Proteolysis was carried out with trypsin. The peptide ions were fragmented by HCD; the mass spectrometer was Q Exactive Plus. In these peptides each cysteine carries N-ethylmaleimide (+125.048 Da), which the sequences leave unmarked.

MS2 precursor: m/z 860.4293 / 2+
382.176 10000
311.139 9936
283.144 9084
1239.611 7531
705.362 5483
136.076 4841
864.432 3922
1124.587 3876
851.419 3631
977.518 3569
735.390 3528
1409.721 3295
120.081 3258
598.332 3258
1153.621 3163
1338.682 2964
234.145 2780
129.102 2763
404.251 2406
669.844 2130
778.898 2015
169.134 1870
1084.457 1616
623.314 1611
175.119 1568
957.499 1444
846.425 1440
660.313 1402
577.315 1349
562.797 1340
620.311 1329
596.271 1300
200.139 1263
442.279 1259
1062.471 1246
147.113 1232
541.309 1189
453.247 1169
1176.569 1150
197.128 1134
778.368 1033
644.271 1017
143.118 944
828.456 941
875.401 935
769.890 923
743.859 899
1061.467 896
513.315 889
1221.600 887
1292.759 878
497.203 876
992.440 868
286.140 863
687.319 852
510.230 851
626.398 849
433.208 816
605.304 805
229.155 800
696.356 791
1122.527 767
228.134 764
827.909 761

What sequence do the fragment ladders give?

The precursor appears at m/z 860.4293 with charge 2+; its neutral mass is 1718.844 Da.

The y series goes from the C-terminus, and its starting value is water plus a proton (19.018):
y1 147.113: +128.095 = K
y2 234.145: +87.032 = S
y4 404.251: +170.106 = a gap, perhaps A + V, or G + L/I
y5 541.309: +137.058 = H
y6 598.332: +57.023 = G
y7 735.390: +137.058 = H
y8 864.432: +129.042 = E
y9 977.518: +113.086 = L/I
y10 1124.587: +147.069 = F
y11 1239.611: +115.024 = D
y12 1338.682: +99.071 = V
y13 1409.721: +71.039 = A
Subtract the last y ion from the whole peptide (MH+): 310.13 = a gap, perhaps F + Y

Starting from a proton (1.007), the b series reads from the N-terminus:
b2 311.139: +310.132 = a gap, perhaps F + Y
b3 382.176: +71.037 = A
b5 596.271: +214.095 = a gap, perhaps D + V
b? 1122.527: +526.256 = a stretch that the mass alone does not identify

These singly charged ions give only part of the sequence: [gap 310.132]AVDFLEHGH[gap 170.106]SK. L = Leu or Ile.

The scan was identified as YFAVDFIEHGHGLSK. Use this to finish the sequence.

- YF: calculated 310.132, observed 310.132
- GL: calculated 170.106, observed 170.106
Its calculated mass is 1718.842 Da, and the precursor gives 1718.844.

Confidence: 99%
Identified fragments: 120.081 F immonium, 129.102 y1-H2O, 136.076 Y immonium, 147.113 y1, 234.145 y2, 283.144 a2, 286.140 internal AVD, 311.139 b2, 382.176 b3, 404.251 y4, 433.208 internal FAVD, 541.309 y5, 562.797 y10++, 596.271 b5, 598.332 y6, 620.311 y11++, 669.844 y12++, 687.319 b12++, 696.356 y13-H2O++, 705.362 y13++, 735.390 y7, 743.859 b13++, 769.890 y14-H2O++, 778.368 b14-H2O++, 778.898 y14++, 846.425 y8-H2O, 851.419 precursor-H2O++, 864.432 y8, 977.518 y9, 1122.527 b9, 1124.587 y10, 1221.600 y11-H2O, 1239.611 y11, 1338.682 y12, 1409.721 y13